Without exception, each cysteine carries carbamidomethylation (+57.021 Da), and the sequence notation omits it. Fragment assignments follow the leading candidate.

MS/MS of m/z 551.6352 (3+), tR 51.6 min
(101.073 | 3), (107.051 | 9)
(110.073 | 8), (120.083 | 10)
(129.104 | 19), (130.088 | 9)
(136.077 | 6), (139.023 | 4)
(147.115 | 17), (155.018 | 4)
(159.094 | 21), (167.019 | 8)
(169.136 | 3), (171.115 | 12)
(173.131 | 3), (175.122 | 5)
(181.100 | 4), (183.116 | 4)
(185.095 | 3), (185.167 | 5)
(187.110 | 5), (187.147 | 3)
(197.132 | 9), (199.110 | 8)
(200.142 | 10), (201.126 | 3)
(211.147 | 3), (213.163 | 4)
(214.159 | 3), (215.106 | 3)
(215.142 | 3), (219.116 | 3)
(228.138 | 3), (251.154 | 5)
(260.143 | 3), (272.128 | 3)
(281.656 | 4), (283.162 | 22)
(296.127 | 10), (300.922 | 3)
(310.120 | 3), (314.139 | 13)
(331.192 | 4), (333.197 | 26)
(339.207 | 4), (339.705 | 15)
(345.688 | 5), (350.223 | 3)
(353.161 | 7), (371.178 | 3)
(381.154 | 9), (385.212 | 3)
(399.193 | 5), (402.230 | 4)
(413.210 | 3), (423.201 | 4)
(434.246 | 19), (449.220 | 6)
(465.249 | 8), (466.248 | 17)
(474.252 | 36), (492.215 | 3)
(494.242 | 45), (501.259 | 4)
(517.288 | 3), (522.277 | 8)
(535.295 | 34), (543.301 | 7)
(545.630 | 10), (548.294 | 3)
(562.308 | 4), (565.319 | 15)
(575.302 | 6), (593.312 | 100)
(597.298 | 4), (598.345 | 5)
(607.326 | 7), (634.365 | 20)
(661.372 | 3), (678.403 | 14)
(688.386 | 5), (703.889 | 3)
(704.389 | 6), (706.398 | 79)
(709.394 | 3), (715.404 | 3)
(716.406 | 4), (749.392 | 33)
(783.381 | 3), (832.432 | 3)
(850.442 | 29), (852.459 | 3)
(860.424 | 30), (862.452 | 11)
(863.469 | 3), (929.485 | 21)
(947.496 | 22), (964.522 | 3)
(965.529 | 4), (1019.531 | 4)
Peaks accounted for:
147.115 → y_1 +K
333.197 → y_2 +W
434.246 → y_3 +T
535.295 → y_4 +T
634.365 → y_5 +V
749.392 → y_6 +D
850.442 → y_7 +T
947.496 → y_8 +P
474.252 → y_8++
381.154 → b_4
494.242 → b_5 +L
593.312 → b_6 +V
706.398 → b_7 +L
402.230 → b_8++ +P
1019.531 → b_10 +TD
129.104 → y_1-H2O
130.088 → y_1-NH3
517.288 → y_4-H2O
832.432 → y_7-H2O
929.485 → y_8-H2O
465.249 → y_8-H2O++
522.277 → y_9-NH3++
575.302 → b_6-H2O
688.386 → b_7-H2O
501.259 → b_10-H2O++
101.073 → a_2
353.161 → a_4
466.248 → a_5
565.319 → a_6
678.403 → a_7
545.630 → parent-H2O+++
171.115 → internal PT-CO
173.131 → internal VT-CO
181.100 → internal PT-H2O
183.116 → internal VT-H2O
185.167 → internal LV-CO
187.110 → internal DV-CO
199.110 → internal PT
201.126 → internal VT
211.147 → internal LP
213.163 → internal LV
215.106 → internal DV
251.154 → internal HL
296.127 → internal PTD-H2O
310.120 → internal GDH
314.139 → internal PTD
350.223 → internal HLV
413.210 → internal PTDV
423.201 → internal GDHL
110.073 → imm(H)
159.094 → imm(W)
Assignment: AGDHLVLPTDVTTWK
Confidence: confident
Modifications: none | Elemental formula: C75H117N19O23 | Monoisotopic mass: 1651.8570 Da | Bond coverage: 11 of 14 | Residues the ladder does not order: A1-H4

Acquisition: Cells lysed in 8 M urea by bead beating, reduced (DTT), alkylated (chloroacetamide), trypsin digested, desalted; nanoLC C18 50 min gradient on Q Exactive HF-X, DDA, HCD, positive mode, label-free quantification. Sample conditions: material: bacterial cells; medium: meat simulation medium; time: exponential growth phase. enzyme=trypsin. Spectra were acquired by HCD fragmentation; the instrument was Q Exactive HF-X.